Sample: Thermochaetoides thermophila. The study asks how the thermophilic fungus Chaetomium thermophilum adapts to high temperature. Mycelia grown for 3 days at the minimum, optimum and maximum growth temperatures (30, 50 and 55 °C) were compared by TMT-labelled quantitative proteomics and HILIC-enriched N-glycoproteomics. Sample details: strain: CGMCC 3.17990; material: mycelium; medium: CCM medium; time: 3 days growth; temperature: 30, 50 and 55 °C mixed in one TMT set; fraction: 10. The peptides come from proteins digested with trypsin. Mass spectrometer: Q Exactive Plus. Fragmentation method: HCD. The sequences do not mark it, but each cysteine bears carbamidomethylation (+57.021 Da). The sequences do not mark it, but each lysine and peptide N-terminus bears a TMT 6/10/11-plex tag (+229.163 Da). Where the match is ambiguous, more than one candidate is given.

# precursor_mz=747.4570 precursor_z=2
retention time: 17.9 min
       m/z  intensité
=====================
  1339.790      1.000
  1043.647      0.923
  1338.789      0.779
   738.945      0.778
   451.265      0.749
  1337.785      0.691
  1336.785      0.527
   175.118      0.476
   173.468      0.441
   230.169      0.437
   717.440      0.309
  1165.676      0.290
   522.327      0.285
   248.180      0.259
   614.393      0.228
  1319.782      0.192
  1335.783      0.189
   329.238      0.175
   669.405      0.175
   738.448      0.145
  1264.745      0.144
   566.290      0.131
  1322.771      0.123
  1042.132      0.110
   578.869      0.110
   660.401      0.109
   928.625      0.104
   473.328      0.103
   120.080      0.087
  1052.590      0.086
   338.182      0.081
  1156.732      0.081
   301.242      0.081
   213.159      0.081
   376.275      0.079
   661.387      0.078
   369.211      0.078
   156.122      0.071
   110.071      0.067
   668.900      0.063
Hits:
#1 VLKEDIYR | 0.99
Modified residues: only the fixed ones; Molecular formula: C63[13C]8H118N14[15N]2O18; Calculated monoisotopic mass: 1492.9019 Da; Precursor mass error: -1.6 ppm; Matched intensity: 48%; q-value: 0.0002; From protein: Dihydrolipoamide acetyltransferase component of pyruvate dehydrogenase complex (CTHT_0009610, G0S0D3); Residues the ladder does not order: K3-E4
Assigned peaks: 175.118 [y1+ +R], 338.182 [y2+ +Y], 451.265 [y3+ +I], 566.290 [y4+ +D], 1052.590 [y6+ +KE], 1165.676 [y7+ +L], 329.238 [b1+ +V], 928.625 [b4+ +LKE], 1043.647 [b5+ +D], 522.327 [b5++], 1156.732 [b6+ +I], 578.869 [b6++], 1319.782 [b7+ +Y], 660.401 [b7++], 301.242 [a1+], 738.448 [parent-H2O++], 738.945 [parent-NH3++], 230.169 [intact tag]